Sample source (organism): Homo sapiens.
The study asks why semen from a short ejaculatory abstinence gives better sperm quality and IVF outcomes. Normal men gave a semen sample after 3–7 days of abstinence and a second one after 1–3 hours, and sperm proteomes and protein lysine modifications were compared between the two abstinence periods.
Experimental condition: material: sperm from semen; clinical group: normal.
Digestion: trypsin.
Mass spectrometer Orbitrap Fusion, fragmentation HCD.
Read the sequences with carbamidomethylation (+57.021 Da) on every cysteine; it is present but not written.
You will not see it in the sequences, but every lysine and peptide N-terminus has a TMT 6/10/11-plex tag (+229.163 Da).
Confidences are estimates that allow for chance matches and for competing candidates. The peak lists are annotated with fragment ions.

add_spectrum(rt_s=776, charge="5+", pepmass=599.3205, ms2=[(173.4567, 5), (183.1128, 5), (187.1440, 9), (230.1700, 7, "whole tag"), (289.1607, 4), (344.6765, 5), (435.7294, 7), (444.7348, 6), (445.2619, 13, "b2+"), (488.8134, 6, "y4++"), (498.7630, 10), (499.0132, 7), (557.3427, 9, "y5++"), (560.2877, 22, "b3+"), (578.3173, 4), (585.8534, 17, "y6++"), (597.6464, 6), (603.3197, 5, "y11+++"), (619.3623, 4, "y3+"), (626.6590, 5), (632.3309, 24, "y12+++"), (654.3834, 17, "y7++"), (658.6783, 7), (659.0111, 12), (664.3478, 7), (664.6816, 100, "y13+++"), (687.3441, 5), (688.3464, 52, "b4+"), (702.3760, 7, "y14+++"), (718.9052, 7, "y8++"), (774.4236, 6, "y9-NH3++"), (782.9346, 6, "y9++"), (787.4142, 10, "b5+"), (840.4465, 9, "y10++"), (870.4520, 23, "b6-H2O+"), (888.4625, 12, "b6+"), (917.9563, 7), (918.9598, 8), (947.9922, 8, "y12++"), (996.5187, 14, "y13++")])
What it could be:
#1 SQN[Deamidated]QVTIPSQDQEHGHKENK (95%)
Modifications: deamidation on N3
Monoisotopic mass: 2991.5619 Da
Error: +1.4 ppm
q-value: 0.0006
Species: Homo sapiens
Neutral mass: 2991.566 Da
Residues the ladder does not order: S1-Q2, E18-K20